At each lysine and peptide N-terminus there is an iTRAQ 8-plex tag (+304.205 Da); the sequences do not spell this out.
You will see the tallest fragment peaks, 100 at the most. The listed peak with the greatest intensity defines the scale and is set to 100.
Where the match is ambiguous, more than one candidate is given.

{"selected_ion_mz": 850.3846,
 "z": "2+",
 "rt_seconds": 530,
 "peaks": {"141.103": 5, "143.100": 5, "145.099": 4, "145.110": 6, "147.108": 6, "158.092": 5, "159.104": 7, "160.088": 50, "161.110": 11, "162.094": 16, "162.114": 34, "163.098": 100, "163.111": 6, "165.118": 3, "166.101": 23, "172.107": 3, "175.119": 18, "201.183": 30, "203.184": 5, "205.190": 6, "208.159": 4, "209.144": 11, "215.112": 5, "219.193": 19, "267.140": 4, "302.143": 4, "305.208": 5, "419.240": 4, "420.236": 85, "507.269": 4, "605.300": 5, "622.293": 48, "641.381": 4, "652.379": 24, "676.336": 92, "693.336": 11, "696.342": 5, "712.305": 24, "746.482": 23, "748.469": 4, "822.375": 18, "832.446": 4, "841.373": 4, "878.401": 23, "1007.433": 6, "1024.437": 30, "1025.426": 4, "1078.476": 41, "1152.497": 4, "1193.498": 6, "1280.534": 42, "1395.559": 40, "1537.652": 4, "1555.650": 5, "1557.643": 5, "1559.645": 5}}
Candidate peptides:
1. DSDAESDAGGATSGR - 99%
Modifications: only the fixed ones
Molecular formula: C58[13C]7H106N21[15N]O31
Theoretical neutral mass: 1698.7600 Da
Mass error: -3.1 ppm
Explained intensity: 47%
Order not fixed by the main ion series: S6-D7, G10-A11, T12-G14
Peak labels:
- 676.336: y8
- 420.236: b1
- 622.293: b3
- 1280.534: b11
- 1078.476: y12
- 1024.437: b7
- 878.401: y10
- 175.119: y1
- 822.375: b5
- 693.336: b4
- 1007.433: y11
- 1193.498: y13
- 605.300: y7
- 158.092: y1-17
- 215.112: y2-17
- 841.373: precursor-18^2
- 1152.497: b9
- 302.143: y3-17
- 507.269: b2

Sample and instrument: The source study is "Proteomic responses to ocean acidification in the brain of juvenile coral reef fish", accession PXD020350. The sample was obtained from Acanthochromis polyacanthus. Sample details: material: whole brain; time: juvenile, 5 weeks old; extract: protein, tryptic peptides, SCX fractionated; mixed channels: control and elevated CO2 (short-term, long-term, inter-generational) for sensitive and tolerant parental phenotypes. Proteolysis was carried out with trypsin. The spectra were recorded on Q Exactive HF.